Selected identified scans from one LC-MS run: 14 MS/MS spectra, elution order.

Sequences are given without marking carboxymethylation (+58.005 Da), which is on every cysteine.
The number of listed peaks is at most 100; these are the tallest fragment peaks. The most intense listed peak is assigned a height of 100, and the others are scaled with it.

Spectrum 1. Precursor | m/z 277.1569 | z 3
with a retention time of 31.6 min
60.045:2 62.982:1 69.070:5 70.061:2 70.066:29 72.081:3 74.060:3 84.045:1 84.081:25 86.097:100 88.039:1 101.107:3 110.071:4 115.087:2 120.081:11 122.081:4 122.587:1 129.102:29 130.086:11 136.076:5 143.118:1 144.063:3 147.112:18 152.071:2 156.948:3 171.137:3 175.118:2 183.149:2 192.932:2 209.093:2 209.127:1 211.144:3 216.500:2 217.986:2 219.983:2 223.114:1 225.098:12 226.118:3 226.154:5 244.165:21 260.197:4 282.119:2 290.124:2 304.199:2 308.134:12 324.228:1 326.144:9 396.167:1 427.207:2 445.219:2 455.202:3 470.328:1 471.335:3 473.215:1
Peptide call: SHTFLPK
How sure: 95%
Chemical formula: C39H60N10O10
Residues whose order the peaks leave open: S1-H2
Peak labels: 60.045 is a1, 70.066 is P immonium, 74.060 is y1^2+, 84.081 is K-NH3 immonium, 86.097 is L/I immonium, 101.107 is K immonium, 110.071 is H immonium, 120.081 is F immonium, 122.587 is y2^2+, 129.102 is y1-H2O, 130.086 is y1-NH3, 147.112 is y1, 183.149 is internal-LP-CO, 211.144 is internal-LP, 225.098 is b2, 226.154 is y2-H2O, 244.165 is y2, 308.134 is b3-H2O, 326.144 is b3, 445.219 is a4, 455.202 is b4-H2O, 473.215 is b4

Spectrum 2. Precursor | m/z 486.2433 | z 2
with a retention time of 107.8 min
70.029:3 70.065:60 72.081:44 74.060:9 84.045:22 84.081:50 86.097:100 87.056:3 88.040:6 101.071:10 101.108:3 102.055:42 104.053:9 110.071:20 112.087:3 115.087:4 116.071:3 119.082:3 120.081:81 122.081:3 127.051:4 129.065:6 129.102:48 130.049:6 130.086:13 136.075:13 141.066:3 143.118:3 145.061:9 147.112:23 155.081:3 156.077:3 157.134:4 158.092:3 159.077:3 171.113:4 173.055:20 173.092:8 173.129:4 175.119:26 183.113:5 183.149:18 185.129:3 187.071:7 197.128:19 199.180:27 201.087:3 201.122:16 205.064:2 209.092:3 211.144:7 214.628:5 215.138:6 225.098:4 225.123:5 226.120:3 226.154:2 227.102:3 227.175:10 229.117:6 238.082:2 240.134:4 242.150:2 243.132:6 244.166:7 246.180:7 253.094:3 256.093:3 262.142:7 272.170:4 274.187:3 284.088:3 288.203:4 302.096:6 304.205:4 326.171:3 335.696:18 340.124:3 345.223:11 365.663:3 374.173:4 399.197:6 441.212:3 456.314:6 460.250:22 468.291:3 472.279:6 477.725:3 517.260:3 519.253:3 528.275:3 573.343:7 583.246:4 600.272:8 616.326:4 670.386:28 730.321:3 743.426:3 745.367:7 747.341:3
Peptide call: DGEPIDAVR
How sure: 99%
Chemical formula: C40H66N12O16
From protein: Immunoglobulin superfamily member 21 (IGSF21, A0A5F4VZW3)
Taxon: Callithrix jacchus
Residues whose order the peaks leave open: D1-G2, P4-I5
Peak labels: 70.065 is P immonium, 72.081 is V immonium, 84.045 is E-H2O immonium, 86.097 is L/I immonium, 88.040 is a1, 102.055 is E immonium, 112.087 is R-NH3 immonium, 145.061 is a2, 158.092 is y1-NH3, 173.055 is b2, 175.119 is y1, 274.187 is y2, 284.088 is b3-H2O, 302.096 is b3, 326.171 is internal-PID, 335.696 is y6^2+, 345.223 is y3, 460.250 is y4, 477.725 is prec-NH3^2+, 670.386 is y6

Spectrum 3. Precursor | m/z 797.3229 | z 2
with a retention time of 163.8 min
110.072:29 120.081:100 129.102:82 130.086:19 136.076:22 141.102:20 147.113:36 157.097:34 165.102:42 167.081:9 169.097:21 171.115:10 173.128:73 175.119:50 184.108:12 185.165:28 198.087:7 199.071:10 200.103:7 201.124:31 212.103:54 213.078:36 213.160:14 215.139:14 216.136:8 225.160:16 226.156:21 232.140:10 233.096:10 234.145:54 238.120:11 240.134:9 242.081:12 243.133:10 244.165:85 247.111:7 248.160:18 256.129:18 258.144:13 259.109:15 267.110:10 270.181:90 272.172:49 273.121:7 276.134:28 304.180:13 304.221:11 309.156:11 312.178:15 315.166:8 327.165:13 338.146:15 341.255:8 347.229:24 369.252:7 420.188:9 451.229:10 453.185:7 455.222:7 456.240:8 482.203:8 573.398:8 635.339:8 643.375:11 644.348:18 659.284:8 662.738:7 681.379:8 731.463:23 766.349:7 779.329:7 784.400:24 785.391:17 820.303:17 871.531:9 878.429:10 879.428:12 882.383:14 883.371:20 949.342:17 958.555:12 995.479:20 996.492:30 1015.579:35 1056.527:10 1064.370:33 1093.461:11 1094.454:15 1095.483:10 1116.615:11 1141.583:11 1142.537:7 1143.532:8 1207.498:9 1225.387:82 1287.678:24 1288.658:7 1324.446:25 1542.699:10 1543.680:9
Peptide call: GVLVCDECCSVHR
How sure: 99%
Chemical formula: C62H100N18O25S3
Residues whose order the peaks leave open: G1-V2, C9-V11
Peak labels: 110.072 is H immonium, 129.102 is a2, 157.097 is b2, 175.119 is y1, 270.181 is b3, 312.178 is y2, 341.255 is a4, 369.252 is b4, 659.284 is y5, 662.738 is y10^2+, 820.303 is y6, 949.342 is y7, 1064.370 is y8, 1225.387 is y9, 1324.446 is y10

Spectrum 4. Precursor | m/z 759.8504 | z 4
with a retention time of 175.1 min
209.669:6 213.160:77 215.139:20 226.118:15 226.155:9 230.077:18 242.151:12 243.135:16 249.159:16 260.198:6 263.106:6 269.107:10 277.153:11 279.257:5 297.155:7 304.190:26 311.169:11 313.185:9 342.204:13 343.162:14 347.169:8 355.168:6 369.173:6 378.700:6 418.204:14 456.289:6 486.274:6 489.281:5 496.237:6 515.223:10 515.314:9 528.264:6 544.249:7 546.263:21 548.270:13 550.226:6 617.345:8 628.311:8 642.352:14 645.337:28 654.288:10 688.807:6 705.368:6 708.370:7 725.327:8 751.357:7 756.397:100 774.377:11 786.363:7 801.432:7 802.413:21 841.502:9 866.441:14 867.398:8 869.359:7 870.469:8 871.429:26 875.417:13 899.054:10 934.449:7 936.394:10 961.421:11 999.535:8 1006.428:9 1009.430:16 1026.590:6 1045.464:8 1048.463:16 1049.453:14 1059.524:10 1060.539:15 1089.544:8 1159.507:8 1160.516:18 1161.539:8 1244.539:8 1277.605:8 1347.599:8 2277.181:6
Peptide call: VLEPTSTHESEHQSGAWCKDPLQAGDR
How sure: 90%
Chemical formula: C127H194N38O47S
Residues whose order the peaks leave open: V1-L2, P4-H12, Q13-W17, P21-L22, G25-R27
Peak labels: 213.160 is b2, 313.185 is internal-LQA, 342.204 is b3, 347.169 is y3, 378.700 is y7^2+, 418.204 is y4, 546.263 is y5, 756.397 is y7, 871.429 is y8, 899.054 is y24^3+, 999.535 is y9, 1160.516 is y10, 1347.599 is b12

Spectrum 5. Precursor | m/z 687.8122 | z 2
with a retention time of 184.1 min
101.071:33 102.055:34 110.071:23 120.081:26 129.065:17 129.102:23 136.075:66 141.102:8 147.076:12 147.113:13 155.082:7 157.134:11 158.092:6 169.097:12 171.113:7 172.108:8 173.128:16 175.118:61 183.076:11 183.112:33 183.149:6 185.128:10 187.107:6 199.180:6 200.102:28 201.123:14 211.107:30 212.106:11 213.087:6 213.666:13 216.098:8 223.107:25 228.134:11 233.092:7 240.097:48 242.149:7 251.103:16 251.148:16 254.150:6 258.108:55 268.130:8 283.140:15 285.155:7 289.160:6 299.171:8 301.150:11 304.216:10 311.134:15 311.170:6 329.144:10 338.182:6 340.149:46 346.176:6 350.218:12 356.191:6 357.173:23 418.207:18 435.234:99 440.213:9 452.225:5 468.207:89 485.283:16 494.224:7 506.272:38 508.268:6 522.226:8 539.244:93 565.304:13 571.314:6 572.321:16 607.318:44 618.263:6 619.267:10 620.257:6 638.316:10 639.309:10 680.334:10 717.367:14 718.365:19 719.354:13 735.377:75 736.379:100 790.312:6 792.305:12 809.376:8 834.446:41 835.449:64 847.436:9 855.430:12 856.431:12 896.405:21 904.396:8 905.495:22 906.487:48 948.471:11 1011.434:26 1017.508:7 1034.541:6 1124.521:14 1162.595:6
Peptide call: YSLDSEDLYNR
How sure: 90%
Chemical formula: C59H87N15O23
From protein: SH3 and multiple ankyrin repeat domains protein 2 isoform 1 (SHANK2, U3F2R7)
Taxon: Callithrix jacchus
Residues whose order the peaks leave open: Y1-S2
Peak labels: 102.055 is E immonium, 136.075 is Y immonium, 158.092 is y1-NH3, 175.118 is y1, 223.107 is a2, 233.092 is b2-H2O, 251.103 is b2, 289.160 is y2, 346.176 is b3-H2O, 452.225 is y3, 565.304 is y4, 680.334 is y5, 792.305 is b7-H2O, 809.376 is y6, 896.405 is y7, 1011.434 is y8, 1124.521 is y9

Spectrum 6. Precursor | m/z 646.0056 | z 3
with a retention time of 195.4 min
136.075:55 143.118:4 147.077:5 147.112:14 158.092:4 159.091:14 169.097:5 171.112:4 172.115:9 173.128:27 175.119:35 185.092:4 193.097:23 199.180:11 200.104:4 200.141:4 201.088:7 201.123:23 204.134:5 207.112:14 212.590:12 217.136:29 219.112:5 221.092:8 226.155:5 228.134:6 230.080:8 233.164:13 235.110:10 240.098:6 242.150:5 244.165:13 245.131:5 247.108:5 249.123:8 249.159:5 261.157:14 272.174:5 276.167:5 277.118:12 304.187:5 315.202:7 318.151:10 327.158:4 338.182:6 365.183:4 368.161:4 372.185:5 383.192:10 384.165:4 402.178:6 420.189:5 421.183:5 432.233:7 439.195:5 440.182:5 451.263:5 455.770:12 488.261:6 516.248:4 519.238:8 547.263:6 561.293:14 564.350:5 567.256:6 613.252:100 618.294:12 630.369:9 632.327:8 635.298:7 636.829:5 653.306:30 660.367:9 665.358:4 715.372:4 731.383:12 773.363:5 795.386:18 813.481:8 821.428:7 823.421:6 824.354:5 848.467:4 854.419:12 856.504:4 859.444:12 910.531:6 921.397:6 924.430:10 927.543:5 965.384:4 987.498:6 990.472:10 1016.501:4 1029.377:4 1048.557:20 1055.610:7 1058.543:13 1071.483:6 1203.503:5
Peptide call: HPALSM[Oxidation]PMQAEVTLVAPK
How sure: 90%
Chemical formula: C85H142N22O25S2
Residues whose order the peaks leave open: H1-M6, P7-M8, A10-V15
Peak labels: 147.112 is y1, 226.155 is y2-H2O, 244.165 is y2, 315.202 is y3, 318.151 is b6-H2O^2+, 327.158 is b6^2+, 455.770 is y9-NH3^2+, 488.261 is b5-H2O, 635.298 is b6-H2O, 653.306 is b6, 910.531 is y9-NH3, 927.543 is y9, 1016.501 is b10-CH4SO, 1055.610 is y10
Another precursor seems to contribute: GYFEYIEENK/2 at m/z 646.30, with 221.092 is b2, 261.157 is y2, 368.161 is b3, 519.238 is y4, 632.327 is y5, 795.386 is y6, 924.430 is y7

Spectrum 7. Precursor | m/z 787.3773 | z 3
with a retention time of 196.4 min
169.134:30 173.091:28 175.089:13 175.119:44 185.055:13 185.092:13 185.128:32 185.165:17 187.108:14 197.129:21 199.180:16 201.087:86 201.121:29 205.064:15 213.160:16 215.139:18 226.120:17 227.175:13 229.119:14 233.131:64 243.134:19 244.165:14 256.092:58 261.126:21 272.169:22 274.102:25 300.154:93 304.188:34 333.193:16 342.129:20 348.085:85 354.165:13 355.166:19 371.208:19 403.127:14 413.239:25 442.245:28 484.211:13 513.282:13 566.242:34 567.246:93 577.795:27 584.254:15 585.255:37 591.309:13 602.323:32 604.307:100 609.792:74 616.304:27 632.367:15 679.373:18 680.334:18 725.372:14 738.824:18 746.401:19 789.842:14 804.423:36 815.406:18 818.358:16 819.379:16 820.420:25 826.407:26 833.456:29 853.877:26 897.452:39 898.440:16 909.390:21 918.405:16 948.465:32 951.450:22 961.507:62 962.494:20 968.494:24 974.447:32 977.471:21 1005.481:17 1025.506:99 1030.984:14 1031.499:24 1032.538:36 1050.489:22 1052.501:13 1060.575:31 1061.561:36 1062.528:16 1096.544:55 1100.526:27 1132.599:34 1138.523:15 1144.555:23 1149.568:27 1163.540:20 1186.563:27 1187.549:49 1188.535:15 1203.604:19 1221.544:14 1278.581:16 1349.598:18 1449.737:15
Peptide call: AEVLLQAGHYDADAIRECAEK
How sure: 90%
Chemical formula: C100H158N28O36S
From protein: Kalirin (KALRN, A0A2R8MKJ4)
Taxon: Callithrix jacchus
Residues whose order the peaks leave open: A1-E2, L5-Q6, H9-Y10, A12-D13, A14-K21
Peak labels: 173.091 is a2, 201.087 is b2, 300.154 is b3, 413.239 is b4, 789.842 is y13^2+, 818.358 is y14^2+, 853.877 is y15^2+, 909.390 is y16-NH3^2+, 974.447 is y17^2+, 977.471 is y8, 1030.984 is y18^2+, 1163.540 is y10, 1278.581 is y11

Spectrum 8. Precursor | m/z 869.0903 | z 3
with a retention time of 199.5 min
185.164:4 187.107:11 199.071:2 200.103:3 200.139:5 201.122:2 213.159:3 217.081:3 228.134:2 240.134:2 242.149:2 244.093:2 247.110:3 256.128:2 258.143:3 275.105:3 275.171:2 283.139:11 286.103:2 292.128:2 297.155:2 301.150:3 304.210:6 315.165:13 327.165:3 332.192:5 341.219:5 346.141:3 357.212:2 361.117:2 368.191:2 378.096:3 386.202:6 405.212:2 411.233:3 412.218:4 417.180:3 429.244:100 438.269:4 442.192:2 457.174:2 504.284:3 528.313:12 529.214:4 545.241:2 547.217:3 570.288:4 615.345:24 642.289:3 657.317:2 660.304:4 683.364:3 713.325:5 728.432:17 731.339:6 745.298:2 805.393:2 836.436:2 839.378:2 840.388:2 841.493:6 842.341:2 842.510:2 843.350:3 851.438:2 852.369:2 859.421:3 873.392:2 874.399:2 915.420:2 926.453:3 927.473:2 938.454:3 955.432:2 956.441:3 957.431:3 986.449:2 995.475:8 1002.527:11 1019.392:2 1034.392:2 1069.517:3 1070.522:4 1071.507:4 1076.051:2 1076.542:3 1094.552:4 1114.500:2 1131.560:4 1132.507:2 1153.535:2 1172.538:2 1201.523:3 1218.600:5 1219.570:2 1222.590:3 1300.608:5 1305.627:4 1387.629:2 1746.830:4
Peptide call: SVQACLAKPSEGASSECLLSVPGQK
How sure: 99%
Chemical formula: C108H181N29O41S2
From protein: Dmx like 2 (DMXL2, A0A8I3W6V3)
Taxon: Callithrix jacchus
Residues whose order the peaks leave open: S1-V2, P9-A13, C17-L18, Q24-K25
Peak labels: 187.107 is b2, 199.071 is internal-SE-H2O, 200.103 is internal-QA, 200.139 is internal-AK, 201.122 is internal-LS, 217.081 is internal-SE, 228.134 is internal-VQ, 247.110 is internal-CL-CO, 258.143 is y2-NH3, 275.105 is internal-CL, 275.171 is y2, 283.139 is internal-PGQ, 297.155 is b3-H2O, 315.165 is b3, 332.192 is y3, 346.141 is internal-ACL, 361.117 is internal-QAC, 368.191 is b4-H2O, 378.096 is internal-SEC, 386.202 is b4, 411.233 is y4-H2O, 412.218 is y4-NH3, 417.180 is internal-ACLA, 429.244 is y4, 442.192 is internal-PSEGA, 528.313 is y5, 547.217 is b5, 615.345 is y6, 642.289 is b6-H2O, 660.304 is b6, 713.325 is b7-H2O, 728.432 is y7, 731.339 is b7, 1002.527 is y9, 1131.560 is y10, 1218.600 is y11, 1300.608 is b13, 1305.627 is y12, 1746.830 is y17

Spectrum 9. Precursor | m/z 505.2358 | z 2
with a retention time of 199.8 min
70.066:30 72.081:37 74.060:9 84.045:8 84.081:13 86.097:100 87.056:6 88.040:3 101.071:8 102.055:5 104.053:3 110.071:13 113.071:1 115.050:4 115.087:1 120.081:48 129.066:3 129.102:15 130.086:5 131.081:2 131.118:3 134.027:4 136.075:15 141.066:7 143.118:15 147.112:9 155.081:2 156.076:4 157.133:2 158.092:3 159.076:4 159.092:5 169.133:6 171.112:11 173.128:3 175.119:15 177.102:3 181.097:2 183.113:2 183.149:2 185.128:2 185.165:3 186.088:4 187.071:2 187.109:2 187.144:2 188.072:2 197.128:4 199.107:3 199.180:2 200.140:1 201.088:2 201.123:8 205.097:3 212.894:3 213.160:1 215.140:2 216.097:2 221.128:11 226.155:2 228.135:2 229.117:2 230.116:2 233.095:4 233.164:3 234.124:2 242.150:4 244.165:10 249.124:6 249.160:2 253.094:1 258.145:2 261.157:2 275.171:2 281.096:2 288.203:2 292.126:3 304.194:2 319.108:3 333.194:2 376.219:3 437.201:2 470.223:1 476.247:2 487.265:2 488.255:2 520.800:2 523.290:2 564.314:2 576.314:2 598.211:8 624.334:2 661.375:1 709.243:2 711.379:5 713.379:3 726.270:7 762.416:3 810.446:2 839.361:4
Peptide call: GLLQCMMR
How sure: 99%
Chemical formula: C40H72N12O12S3
Residues whose order the peaks leave open: G1-L2
Peak labels: 84.045 is Q-NH3 immonium, 86.097 is L/I immonium, 101.071 is Q immonium, 104.053 is M immonium, 143.118 is a2, 158.092 is y1-NH3, 171.112 is b2, 175.119 is y1, 437.201 is y3, 598.211 is y4, 709.243 is y5-NH3, 726.270 is y5, 839.361 is y6

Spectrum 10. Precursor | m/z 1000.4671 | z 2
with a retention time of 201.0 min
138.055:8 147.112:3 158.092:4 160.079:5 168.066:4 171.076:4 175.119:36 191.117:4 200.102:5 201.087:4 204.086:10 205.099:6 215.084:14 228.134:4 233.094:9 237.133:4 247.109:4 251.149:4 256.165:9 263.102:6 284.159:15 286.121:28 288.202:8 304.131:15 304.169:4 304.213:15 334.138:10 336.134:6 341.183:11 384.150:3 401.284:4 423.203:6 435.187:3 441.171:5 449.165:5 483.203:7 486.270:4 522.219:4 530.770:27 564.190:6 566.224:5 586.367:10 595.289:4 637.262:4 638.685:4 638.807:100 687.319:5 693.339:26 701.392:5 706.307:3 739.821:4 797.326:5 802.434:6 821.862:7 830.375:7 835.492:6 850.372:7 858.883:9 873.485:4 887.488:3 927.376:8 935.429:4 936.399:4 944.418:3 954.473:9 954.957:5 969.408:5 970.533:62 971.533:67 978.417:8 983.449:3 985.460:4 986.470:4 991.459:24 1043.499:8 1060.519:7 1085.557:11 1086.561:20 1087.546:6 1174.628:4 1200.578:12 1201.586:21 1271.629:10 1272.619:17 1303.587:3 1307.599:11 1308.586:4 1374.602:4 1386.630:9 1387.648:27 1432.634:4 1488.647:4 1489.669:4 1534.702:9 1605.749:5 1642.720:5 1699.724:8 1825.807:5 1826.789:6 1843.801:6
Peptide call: [Acetyl]-AGLGPGGGDSEGGPRPLFCR
How sure: 99%
Chemical formula: C84H130N26O29S
Residues whose order the peaks leave open: A1-G2, P5-D9, G12-R15, P16-L17
Peak labels: 158.092 is y1-NH3, 171.076 is b2, 175.119 is y1, 228.134 is internal-GLG, 256.165 is a3, 284.159 is b3, 336.134 is y2, 341.183 is b4, 384.150 is internal-PGGGD, 483.203 is y3, 595.289 is y10^2+, 638.807 is y11^2+, 687.319 is y12-H2O^2+, 693.339 is y5, 706.307 is b9-H2O, 821.862 is y16-NH3^2+, 830.375 is y16^2+, 850.372 is y17-NH3^2+, 858.883 is y17^2+, 935.429 is y19-NH3^2+, 986.470 is y8-NH3, 991.459 is prec-H2O^2+, 1043.499 is y9-NH3, 1060.519 is y9, 1307.599 is b15, 1374.602 is y12-NH3, 1386.630 is b16-H2O, 1488.647 is y14-NH3, 1642.720 is y16-NH3, 1699.724 is y17-NH3, 1825.807 is b19

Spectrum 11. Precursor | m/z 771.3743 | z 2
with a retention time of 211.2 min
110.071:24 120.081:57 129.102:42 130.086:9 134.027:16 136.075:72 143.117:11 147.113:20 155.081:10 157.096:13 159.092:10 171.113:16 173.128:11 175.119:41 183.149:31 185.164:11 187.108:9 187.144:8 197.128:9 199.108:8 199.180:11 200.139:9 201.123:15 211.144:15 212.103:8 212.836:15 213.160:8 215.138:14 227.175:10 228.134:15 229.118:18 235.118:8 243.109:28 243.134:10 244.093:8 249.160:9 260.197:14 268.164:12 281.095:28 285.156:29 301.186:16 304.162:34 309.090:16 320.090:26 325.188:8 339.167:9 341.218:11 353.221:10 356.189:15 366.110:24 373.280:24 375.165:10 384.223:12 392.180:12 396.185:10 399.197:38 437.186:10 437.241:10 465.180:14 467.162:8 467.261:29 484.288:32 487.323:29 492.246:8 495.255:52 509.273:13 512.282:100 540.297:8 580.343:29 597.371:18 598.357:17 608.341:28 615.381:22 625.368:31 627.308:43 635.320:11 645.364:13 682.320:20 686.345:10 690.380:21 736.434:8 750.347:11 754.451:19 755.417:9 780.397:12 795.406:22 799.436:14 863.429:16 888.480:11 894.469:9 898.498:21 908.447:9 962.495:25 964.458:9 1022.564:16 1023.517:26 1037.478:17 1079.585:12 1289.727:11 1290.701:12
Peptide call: TGCFIVIDAM[Oxidation]LER
How sure: 90%
Chemical formula: C66H108N16O22S2
Residues whose order the peaks leave open: T1-C3, A9-L11
Peak labels: 120.081 is F immonium, 175.119 is y1, 304.162 is y2, 320.090 is b3, 467.162 is b4, 635.320 is y5, 686.345 is y6-CH4SO, 750.347 is y6, 799.436 is y7-CH4SO, 863.429 is y7, 898.498 is y8-CH4SO, 962.495 is y8

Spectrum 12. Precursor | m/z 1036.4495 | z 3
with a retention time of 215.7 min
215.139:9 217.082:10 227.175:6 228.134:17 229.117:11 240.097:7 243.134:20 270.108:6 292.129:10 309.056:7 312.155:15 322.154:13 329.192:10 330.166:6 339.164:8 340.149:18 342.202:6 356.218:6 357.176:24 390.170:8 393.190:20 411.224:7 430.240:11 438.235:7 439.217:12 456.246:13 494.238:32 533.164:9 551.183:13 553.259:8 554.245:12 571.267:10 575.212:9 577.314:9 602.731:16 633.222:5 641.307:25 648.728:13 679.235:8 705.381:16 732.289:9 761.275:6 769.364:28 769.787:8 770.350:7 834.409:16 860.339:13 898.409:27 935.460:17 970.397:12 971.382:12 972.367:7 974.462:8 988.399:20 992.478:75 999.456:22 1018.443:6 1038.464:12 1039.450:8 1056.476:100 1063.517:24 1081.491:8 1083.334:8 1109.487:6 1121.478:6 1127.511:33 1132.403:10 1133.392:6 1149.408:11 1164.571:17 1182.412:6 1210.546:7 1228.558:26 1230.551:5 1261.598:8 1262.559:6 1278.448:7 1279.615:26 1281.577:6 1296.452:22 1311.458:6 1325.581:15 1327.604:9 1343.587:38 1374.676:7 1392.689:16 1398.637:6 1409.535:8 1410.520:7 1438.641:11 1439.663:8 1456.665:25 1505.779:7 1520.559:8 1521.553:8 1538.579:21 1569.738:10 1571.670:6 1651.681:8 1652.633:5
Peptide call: QVEVDCQQCM[Oxidation]LEILDTAGTEQFTAM[Oxidation]R
How sure: 99%
Chemical formula: C126H203N33O50S4
Residues whose order the peaks leave open: Q1-V2, M25-R26
Peak labels: 215.139 is internal-LE-CO, 217.082 is internal-DT, 227.175 is internal-IL, 228.134 is b2, 229.117 is internal-VE, 243.134 is internal-LE, 309.056 is internal-CM[Oxidation], 312.155 is y5-H2O^2+, 322.154 is y2, 329.192 is y3-CH4SO, 330.166 is internal-LDT, 339.164 is b3-H2O, 340.149 is b3-NH3, 342.202 is internal-ILD, 356.218 is internal-LEI, 357.176 is b3, 390.170 is internal-M[Oxidation]LE, 393.190 is y3, 430.240 is y4-CH4SO, 438.235 is b4-H2O, 439.217 is b4-NH3, 456.246 is b4, 494.238 is y4, 533.164 is internal-DCQQ, 551.183 is internal-CM[Oxidation]LE, 553.259 is b5-H2O, 554.245 is b5-NH3, 571.267 is b5, 641.307 is y5, 732.289 is b6, 769.364 is y6, 834.409 is y7-CH4SO, 860.339 is b7, 898.409 is y7, 935.460 is y8-CH4SO, 970.397 is b8-H2O, 971.382 is b8-NH3, 988.399 is b8, 992.478 is y9-CH4SO, 999.456 is y8, 1038.464 is y9-H2O, 1039.450 is y9-NH3, 1056.476 is y9, 1063.517 is y10-CH4SO, 1127.511 is y10, 1149.408 is b9, 1210.546 is y11-H2O, 1228.558 is y11, 1278.448 is b10-H2O, 1296.452 is b10, 1325.581 is y12-H2O, 1343.587 is y12, 1409.535 is b11, 1456.665 is y13, 1520.559 is b12-H2O, 1521.553 is b12-NH3, 1538.579 is b12

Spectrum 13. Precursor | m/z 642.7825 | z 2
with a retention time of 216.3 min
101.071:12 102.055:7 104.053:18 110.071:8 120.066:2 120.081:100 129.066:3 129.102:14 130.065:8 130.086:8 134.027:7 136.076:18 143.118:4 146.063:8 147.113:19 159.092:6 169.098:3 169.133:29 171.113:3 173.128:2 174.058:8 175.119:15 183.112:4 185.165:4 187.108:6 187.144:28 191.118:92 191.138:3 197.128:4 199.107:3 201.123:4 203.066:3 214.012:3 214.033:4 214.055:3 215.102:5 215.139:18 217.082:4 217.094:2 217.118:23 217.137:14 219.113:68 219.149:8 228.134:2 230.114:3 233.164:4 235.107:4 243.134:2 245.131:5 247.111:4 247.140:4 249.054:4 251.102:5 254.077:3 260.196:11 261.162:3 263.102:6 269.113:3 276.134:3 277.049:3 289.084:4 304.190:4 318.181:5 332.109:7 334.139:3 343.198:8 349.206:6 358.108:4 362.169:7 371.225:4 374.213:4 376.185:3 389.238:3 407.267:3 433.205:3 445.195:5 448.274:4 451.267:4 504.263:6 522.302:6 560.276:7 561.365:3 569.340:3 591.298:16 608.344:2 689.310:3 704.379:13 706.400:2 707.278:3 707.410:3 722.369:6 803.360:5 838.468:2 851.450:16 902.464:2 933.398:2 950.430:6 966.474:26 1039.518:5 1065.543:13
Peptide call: [Acetyl]-MDCLCIVTTK
How sure: 90%
Chemical formula: C52H89N11O20S3
Residues whose order the peaks leave open: C3-L4
Peak labels: 104.053 is M immonium, 129.102 is y1-H2O, 130.086 is y1-NH3, 146.063 is a1, 147.113 is y1, 174.058 is b1, 289.084 is b2, 349.206 is y3, 448.274 is y4, 561.365 is y5, 722.369 is y6

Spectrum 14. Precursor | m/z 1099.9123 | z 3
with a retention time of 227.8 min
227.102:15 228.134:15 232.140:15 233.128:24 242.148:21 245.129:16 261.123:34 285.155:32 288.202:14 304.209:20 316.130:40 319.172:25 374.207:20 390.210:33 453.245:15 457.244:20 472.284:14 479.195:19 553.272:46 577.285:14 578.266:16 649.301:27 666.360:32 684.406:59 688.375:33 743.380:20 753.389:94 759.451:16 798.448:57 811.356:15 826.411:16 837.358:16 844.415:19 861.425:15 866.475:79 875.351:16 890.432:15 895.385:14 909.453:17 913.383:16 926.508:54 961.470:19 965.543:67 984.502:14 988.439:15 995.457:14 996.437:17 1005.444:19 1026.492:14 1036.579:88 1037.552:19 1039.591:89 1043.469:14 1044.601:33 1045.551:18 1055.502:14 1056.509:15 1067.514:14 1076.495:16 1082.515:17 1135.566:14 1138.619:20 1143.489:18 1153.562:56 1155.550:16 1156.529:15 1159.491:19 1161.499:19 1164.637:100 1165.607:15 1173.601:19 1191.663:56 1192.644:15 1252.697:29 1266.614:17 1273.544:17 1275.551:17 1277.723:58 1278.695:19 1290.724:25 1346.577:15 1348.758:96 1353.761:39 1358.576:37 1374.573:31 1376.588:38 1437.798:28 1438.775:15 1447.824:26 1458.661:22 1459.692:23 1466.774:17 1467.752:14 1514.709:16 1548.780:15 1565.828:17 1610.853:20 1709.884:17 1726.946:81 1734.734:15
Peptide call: GQVLSVCVEEENIIPYITNVLQNPDLALR
How sure: 90%
Chemical formula: C145H237N37O48S
Residues whose order the peaks leave open: G1-V3, L4-V8, E9-I13, P15-I17, N19-V20, P24-A27, L28-R29
Peak labels: 285.155 is b3, 288.202 is y2, 684.406 is y6, 798.448 is y7, 826.411 is b8-H2O, 844.415 is b8, 926.508 is y8, 1039.591 is y9, 1252.697 is y11, 1353.761 is y12, 1458.661 is b13, 1726.946 is y15

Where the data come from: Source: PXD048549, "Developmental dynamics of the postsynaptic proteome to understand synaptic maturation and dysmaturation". The study covers Callithrix jacchus and Mus musculus. Sample details: health: normal; time: adult; extract: postsynaptic density fraction. Protein cleavage by trypsin. Acquisition: HCD on Q Exactive HF-X.